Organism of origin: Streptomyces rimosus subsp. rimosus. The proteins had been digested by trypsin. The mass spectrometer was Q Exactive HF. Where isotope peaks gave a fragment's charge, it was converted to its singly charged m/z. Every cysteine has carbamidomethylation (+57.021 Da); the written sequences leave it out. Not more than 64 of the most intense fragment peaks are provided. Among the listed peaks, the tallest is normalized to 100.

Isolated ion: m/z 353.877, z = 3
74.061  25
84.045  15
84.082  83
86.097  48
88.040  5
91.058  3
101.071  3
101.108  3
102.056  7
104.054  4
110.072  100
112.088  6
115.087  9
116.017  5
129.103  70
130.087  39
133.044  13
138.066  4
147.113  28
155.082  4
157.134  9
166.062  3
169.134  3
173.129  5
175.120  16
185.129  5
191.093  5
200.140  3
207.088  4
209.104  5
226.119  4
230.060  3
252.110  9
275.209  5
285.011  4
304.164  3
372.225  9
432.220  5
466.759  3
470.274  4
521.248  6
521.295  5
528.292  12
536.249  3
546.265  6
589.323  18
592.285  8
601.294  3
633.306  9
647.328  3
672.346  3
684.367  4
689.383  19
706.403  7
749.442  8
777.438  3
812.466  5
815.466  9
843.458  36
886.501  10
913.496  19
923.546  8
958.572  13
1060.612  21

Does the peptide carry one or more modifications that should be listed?
Negative.

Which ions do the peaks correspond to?
74.061 = y1++, 84.045 = imm(E-H2O), 84.082 = imm(K-NH3), 86.097 = imm(L/I), 88.040 = imm(D), 101.108 = imm(K), 102.056 = imm(E), 112.088 = imm(R-NH3), 129.103 = y1-H2O, 130.087 = y1-NH3, 147.113 = y1, 275.209 = y2, 601.294 = b5, 958.572 = y8

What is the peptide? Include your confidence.
TDRVEALKK
ID confidence: 0.99

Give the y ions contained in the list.
y1, y2 and y8.

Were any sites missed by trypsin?
Count: 2. Location: after R3 and K8.